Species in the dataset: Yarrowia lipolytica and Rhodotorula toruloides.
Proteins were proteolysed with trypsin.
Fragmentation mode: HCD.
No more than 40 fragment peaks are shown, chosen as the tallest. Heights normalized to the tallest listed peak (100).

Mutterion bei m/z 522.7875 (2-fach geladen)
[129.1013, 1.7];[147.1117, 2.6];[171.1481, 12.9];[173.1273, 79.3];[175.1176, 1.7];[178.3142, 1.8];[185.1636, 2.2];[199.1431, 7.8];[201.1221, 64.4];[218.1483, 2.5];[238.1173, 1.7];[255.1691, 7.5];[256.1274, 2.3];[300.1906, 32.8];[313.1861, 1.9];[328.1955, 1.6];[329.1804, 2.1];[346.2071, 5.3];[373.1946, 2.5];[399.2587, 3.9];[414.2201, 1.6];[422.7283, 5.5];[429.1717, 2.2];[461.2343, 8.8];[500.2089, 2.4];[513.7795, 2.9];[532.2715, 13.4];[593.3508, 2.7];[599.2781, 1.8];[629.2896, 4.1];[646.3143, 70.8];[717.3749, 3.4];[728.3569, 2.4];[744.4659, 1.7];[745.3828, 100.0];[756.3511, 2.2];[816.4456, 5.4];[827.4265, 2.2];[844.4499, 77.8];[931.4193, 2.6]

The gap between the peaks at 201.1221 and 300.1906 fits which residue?
gap=99.0685; residue=valine (V); residue mass=99.0684

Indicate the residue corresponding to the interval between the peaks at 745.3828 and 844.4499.
Peak-to-peak difference 99.0671; matches valine (V), residue mass 99.0684.

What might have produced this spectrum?
SLVVNADQAK
ID confidence: 0.99
Close rivals: none in contention

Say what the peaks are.
y1 147.1117, y2 218.1483, y3 346.2071, y4 461.2343, y5 532.2715, y6 646.3143, y7 745.3828, y7++ 373.1946, y8 844.4499, y8++ 422.7283, b2 201.1221, b3 300.1906, b4 399.2587, b8 827.4265, y1-H2O 129.1013, y3-H2O 328.1955, y3-NH3 329.1804, y6-NH3 629.2896, y7-NH3 728.3569, a2 173.1273, p-H2O++ 513.7795, VV-CO internal 171.1481, VV internal 199.1431, VVN internal 313.1861, NADQ internal 429.1717